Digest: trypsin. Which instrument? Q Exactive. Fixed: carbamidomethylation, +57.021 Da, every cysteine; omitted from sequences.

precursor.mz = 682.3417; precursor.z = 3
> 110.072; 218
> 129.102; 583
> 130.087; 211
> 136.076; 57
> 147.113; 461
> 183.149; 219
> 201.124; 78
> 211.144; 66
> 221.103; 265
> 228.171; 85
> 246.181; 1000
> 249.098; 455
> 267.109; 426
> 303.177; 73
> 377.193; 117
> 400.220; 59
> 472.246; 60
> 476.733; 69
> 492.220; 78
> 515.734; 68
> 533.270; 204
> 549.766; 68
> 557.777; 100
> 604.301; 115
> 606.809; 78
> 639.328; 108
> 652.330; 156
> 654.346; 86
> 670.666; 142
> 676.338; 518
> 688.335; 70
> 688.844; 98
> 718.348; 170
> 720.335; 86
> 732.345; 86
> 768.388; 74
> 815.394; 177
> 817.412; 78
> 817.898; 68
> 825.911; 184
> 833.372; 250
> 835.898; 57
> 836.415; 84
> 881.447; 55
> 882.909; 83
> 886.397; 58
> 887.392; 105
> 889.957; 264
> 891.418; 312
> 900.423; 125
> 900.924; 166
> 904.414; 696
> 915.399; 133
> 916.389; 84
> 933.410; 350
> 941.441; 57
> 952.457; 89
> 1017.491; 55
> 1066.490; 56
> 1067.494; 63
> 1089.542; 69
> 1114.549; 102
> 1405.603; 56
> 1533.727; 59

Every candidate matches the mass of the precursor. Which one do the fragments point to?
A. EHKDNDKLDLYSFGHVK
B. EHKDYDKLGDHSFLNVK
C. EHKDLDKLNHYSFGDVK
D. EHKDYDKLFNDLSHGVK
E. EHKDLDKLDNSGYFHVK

C; EHKDLDKLNHYSFGDVK. Matching the b and y ions to the spectrum gives 8 for A, 7 for B, 12 for C, 7 for D and 9 for E.

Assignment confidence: very high, 99%
Interpreted peaks: 110.07 [imm. H], 129.10 [y1-H2O], 130.09 [y1-NH3], 136.08 [imm. Y], 147.11 [y1], 228.17 [y2-H2O], 246.18 [y2], 249.10 [b2-H2O], 267.11 [b2], 377.19 [b3-H2O], 400.22 [y4-H2O], 476.73 [y8 2+], 492.22 [b4-H2O], 606.81 [b10-H2O 2+], 639.33 [y16 3+], 652.33 [y6], 654.35 [y11 2+], 676.34 [prec-H2O 3+], 688.34 [b11-H2O 2+], 720.34 [b6-H2O], 732.35 [b12-NH3 2+], 815.39 [y7], 825.91 [y14 2+], 881.45 [y15-NH3 2+], 889.96 [y15 2+], 891.42 [b15-H2O 2+], 900.42 [b15 2+], 900.92 [b15 2+ isotope], 941.44 [b16-NH3 2+], 952.46 [y8], 1066.49 [y9], 1067.49 [y9 isotope]